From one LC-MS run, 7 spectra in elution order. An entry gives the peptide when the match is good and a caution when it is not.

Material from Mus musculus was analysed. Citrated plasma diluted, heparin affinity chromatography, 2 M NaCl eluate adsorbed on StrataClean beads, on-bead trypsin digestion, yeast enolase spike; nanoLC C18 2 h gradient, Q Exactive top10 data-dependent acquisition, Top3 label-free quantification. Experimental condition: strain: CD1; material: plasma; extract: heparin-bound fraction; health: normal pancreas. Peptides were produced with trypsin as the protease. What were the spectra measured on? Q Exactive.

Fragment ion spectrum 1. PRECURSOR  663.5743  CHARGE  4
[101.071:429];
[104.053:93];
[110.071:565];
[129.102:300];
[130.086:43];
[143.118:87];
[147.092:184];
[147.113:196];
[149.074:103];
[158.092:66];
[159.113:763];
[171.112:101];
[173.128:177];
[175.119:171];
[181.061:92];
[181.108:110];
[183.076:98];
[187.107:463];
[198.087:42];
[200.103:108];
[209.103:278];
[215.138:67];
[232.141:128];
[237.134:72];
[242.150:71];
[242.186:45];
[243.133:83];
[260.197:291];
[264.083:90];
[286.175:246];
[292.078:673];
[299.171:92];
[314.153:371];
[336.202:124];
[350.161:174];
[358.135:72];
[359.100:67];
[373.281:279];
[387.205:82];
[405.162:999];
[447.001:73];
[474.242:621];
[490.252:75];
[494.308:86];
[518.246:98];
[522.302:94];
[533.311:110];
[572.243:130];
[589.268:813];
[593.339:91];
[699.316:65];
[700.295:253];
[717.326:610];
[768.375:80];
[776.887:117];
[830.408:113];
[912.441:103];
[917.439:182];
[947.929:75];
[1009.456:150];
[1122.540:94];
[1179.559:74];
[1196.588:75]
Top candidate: SVVVHAGEDDLGKGGNQASLQN(deam)GNAGR
Reliability: 0.98
Chemical formula: C107H175N37O42
Intensity explained: 57%
Bond coverage: 15 of 26
Precursor neutral mass: 2650.268 Da
Stretches of unproven order: S1-V2, V4-H5, G7-D10, K13-N16, Q17-A18, G23-A25
What each peak is: 175.119 = y1, 232.141 = y2, 474.242 = y5, 589.268 = y6, 717.326 = y7, 830.408 = y8, 917.439 = y9, 187.107 = b2, 286.175 = b3, 522.302 = b5, 593.339 = b6, 1009.456 = b10, 1122.540 = b11, 1179.559 = b12, 768.375 = b16++, 158.092 = y1-NH3, 572.243 = y6-NH3, 700.295 = y7-NH3, 159.113 = a2, 494.308 = a5, 143.118 = internal-LG-CO, 171.112 = internal-LG, 181.108 = internal-HA-CO, 200.103 = internal-QA, 209.103 = internal-HA, 237.134 = internal-VH, 242.150 = internal-LQ, 336.202 = internal-VVH, 358.135 = internal-N(deam)GNA, 101.071 = Imm-Q, 110.071 = Imm-H

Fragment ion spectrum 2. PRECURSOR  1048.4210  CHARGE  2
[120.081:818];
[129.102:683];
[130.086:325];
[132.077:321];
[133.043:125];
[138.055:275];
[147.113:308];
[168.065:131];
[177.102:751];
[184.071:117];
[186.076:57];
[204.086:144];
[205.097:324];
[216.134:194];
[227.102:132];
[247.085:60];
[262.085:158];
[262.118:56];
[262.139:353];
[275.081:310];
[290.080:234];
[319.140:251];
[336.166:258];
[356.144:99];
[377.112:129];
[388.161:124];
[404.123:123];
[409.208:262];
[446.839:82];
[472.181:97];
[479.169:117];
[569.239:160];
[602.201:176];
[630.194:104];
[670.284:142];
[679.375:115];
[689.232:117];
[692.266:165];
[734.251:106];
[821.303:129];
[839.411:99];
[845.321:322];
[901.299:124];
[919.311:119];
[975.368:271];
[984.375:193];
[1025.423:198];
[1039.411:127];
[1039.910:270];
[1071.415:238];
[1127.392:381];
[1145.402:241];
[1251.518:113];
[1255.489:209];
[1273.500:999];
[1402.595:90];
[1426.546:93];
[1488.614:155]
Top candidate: GFNC(cam)ESKPEPEETC(cam)FDK + a sodium ion in place of a proton (+21.982 Da) (site open)
Reliability: 0.90
Precursor neutral mass: 2094.827 Da
What each peak is: 147.113 = y1, 262.139 = y2, 409.208 = y3, 569.239 = y4, 670.284 = y5, 1025.423 = y8, 1251.518 = y10, 205.097 = b2, 319.140 = b3, 479.169 = b4, 630.194 = b5, 845.321 = b7, 1071.415 = b9, 1426.546 = b12, 975.368 = b16++, 129.102 = y1-H2O, 130.086 = y1-NH3, 177.102 = a2, 602.201 = a5, 1039.411 = precursor-H2O++, 1039.910 = precursor-NH3++, 216.134 = internal-SK, 227.102 = internal-PE, 247.085 = internal-NC(cam)-CO, 262.085 = internal-TC(cam), 262.118 = internal-FN, 275.081 = internal-NC(cam), 356.144 = internal-EPE, 120.081 = Imm-F, 133.043 = Imm-C(cam)

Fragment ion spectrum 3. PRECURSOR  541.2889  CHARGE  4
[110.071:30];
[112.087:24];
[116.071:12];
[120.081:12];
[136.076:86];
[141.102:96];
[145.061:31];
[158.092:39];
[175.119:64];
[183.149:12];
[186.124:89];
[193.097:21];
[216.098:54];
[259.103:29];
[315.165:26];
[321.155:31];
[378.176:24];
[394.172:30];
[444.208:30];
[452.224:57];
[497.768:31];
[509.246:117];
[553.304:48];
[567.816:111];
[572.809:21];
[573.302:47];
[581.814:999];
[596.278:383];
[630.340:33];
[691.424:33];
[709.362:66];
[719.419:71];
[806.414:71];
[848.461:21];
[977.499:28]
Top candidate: (cam)-KEEPPSLRPAPPPISGGGYR
Reliability: 0.80
Close rivals: K(cam)EEPPSLRPAPPPISGGGYR 0.10
The peaks do not settle the modification site.
Precursor neutral mass: 2161.126 Da
What each peak is (best match): 175.119 = y1, 452.224 = y4, 509.246 = y5, 596.278 = y6, 709.362 = y7, 806.414 = y8, 186.124 = b1, 315.165 = b2, 444.208 = b3, 497.768 = b8++, 581.814 = b10++, 630.340 = b11++, 158.092 = y1-NH3, 321.155 = y2-NH3, 378.176 = y3-NH3, 977.499 = b8-NH3, 572.809 = b10-H2O++, 573.302 = b10-NH3++, 145.061 = internal-SG, 259.103 = internal-SGGG, 112.087 = Imm-R-NH3, 136.076 = Imm-Y

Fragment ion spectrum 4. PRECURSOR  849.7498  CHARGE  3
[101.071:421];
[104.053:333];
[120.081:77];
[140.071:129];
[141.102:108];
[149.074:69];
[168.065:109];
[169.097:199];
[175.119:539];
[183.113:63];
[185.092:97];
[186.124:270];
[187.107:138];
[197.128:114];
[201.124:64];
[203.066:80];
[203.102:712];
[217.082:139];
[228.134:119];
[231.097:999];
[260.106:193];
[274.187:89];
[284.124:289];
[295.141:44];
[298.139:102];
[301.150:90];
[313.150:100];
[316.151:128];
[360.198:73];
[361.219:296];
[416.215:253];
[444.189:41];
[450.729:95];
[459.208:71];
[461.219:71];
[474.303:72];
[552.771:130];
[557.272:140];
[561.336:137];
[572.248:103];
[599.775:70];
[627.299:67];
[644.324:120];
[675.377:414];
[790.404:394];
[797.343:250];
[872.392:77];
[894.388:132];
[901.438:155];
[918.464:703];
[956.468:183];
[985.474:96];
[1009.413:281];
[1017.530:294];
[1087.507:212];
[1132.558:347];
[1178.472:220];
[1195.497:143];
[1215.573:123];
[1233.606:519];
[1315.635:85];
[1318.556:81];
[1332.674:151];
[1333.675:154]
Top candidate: TEIDK(cam)PSQMQVTDVQDNSISVR
Reliability: 0.70
Precursor neutral mass: 2546.228 Da
What each peak is: 175.119 = y1, 274.187 = y2, 361.219 = y3, 474.303 = y4, 561.336 = y5, 675.377 = y6, 790.404 = y7, 918.464 = y8, 1017.530 = y9, 1132.558 = y10, 1233.606 = y11, 1332.674 = y12, 231.097 = b2, 459.208 = b4, 644.324 = b5, 956.468 = b8, 1087.507 = b9, 1215.573 = b10, 901.438 = y8-NH3, 450.729 = y8-H2O++, 627.299 = b5-NH3, 599.775 = b10-NH3++, 203.102 = a2, 169.097 = internal-SV-H2O, 183.113 = internal-VT-H2O, 185.092 = internal-PS, 187.107 = internal-SV, 201.124 = internal-VT, 217.082 = internal-TD, 228.134 = internal-QV, 260.106 = internal-QM, 295.141 = internal-PSQ-H2O, 298.139 = internal-VTD-H2O, 301.150 = internal-DK(cam), 313.150 = internal-PSQ, 316.151 = internal-VTD, 444.189 = internal-PSQM, 572.248 = internal-PSQMQ, 101.071 = Imm-Q, 104.053 = Imm-M, 1333.675 = y12 isotope

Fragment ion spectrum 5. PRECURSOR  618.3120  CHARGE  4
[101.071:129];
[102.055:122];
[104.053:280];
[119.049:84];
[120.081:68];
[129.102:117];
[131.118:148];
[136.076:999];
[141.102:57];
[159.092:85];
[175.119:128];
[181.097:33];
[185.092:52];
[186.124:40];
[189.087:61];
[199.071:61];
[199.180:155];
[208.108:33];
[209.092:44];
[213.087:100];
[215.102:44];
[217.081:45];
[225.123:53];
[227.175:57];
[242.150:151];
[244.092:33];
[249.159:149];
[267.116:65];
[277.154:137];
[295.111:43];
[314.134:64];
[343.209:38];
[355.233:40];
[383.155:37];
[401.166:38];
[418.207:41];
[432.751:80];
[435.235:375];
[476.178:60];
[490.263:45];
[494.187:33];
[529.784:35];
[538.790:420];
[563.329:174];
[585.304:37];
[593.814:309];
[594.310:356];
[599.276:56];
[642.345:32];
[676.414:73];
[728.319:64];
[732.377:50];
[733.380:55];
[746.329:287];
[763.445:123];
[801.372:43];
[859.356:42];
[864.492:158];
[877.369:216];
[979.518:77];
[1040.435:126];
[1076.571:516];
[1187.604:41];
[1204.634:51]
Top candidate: (cam)-KGGETSEMYLIQPDTSIKPYR
Reliability: 0.50
Close rivals: KGGE(cam)TSEMYLIQPDTSIKPYR 0.15
The peaks do not settle the modification site.
Precursor neutral mass: 2469.219 Da
What each peak is (best match): 175.119 = y1, 435.235 = y3, 563.329 = y4, 676.414 = y5, 763.445 = y6, 864.492 = y7, 432.751 = y7++, 979.518 = y8, 490.263 = y8++, 1076.571 = y9, 538.790 = y9++, 1204.634 = y10, 186.124 = b1, 746.329 = b7, 877.369 = b8, 1040.435 = b9, 418.207 = y3-NH3, 529.784 = y9-H2O++, 1187.604 = y10-NH3, 593.814 = y10-H2O++, 594.310 = y10-NH3++, 599.276 = b6-H2O, 728.319 = b7-H2O, 859.356 = b8-H2O, 185.092 = internal-PD-CO, 189.087 = internal-TS, 199.071 = internal-SE-H2O, 199.180 = internal-LI-CO, 213.087 = internal-PD, 217.081 = internal-SE, 227.175 = internal-LI, 242.150 = internal-IQ, 244.092 = internal-GGE, 249.159 = internal-YL-CO, 267.116 = internal-MY-CO, 277.154 = internal-YL, 295.111 = internal-MY, 314.134 = internal-PDT, 355.233 = internal-LIQ, 401.166 = internal-PDTS, 642.345 = internal-PDTSIK, 101.071 = Imm-Q, 102.055 = Imm-E, 104.053 = Imm-M, 136.076 = Imm-Y

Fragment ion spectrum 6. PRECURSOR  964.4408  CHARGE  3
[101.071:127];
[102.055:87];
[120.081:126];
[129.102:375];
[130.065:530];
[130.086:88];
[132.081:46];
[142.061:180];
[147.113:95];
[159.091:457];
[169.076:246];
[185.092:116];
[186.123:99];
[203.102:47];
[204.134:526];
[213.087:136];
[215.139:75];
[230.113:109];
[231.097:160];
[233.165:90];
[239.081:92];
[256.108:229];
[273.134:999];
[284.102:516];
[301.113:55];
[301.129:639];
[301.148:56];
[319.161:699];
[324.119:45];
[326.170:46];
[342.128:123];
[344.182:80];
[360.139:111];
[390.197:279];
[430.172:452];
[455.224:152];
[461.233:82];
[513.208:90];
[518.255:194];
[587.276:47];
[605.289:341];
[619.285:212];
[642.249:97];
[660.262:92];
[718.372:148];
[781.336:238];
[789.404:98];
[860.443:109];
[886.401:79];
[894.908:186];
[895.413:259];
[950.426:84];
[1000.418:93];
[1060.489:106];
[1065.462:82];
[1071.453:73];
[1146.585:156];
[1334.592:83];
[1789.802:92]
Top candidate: NWETEITTQPDGGKAENC(cam)AALSGAAN(deam)GK
Reliability: 0.99
Chemical formula: C119H187N35O47S
Intensity explained: 76%
Bond coverage: 15 of 27
Precursor neutral mass: 2890.301 Da
Stretches of unproven order: N1-W2, T4-E5, I6-Q9, P10-K14, A15-C18
What each peak is: 147.113 = y1, 204.134 = y2, 319.161 = y3, 390.197 = y4, 461.233 = y5, 518.255 = y6, 605.289 = y7, 718.372 = y8, 789.404 = y9, 860.443 = y10, 1334.592 = y14, 894.908 = y19++, 301.129 = b2, 430.172 = b3, 660.262 = b5, 129.102 = y1-H2O, 130.086 = y1-NH3, 186.123 = y2-H2O, 301.148 = y3-H2O, 587.276 = y7-H2O, 886.401 = y19-NH3++, 950.426 = y20-NH3++, 284.102 = b2-NH3, 513.208 = b4-H2O, 642.249 = b5-H2O, 273.134 = a2, 185.092 = internal-PD-CO, 203.102 = internal-TT, 213.087 = internal-PD, 215.139 = internal-IT, 230.113 = internal-TQ, 231.097 = internal-ET, 326.170 = internal-TEI-H2O, 342.128 = internal-ETE-H2O, 344.182 = internal-TEI, 360.139 = internal-ETE, 455.224 = internal-PDGGK, 101.071 = Imm-Q, 102.055 = Imm-E, 159.091 = Imm-W, 895.413 = y19++ isotope

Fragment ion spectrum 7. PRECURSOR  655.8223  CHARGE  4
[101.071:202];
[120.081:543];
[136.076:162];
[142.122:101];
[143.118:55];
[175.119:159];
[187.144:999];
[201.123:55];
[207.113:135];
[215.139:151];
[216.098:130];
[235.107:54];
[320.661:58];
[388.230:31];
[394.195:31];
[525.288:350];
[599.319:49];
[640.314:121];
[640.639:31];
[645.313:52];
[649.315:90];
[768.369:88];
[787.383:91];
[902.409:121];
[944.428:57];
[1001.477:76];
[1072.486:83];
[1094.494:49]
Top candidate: TILDDLRTDDQFSVVDFN(deam)HNVR
Reliability: 0.85
Chemical formula: C113H174N32O40
Intensity explained: 76%
Bond coverage: 8 of 21
Precursor neutral mass: 2619.260 Da
Stretches of unproven order: T1-I2, L3-V14, N20-V21
What each peak is: 175.119 = y1, 388.230 = y3, 525.288 = y4, 640.314 = y5, 320.661 = y5++, 787.383 = y6, 394.195 = y6++, 902.409 = y7, 1001.477 = y8, 215.139 = b2, 187.144 = a2, 207.113 = internal-FS-CO, 235.107 = internal-FS, 101.071 = Imm-Q, 120.081 = Imm-F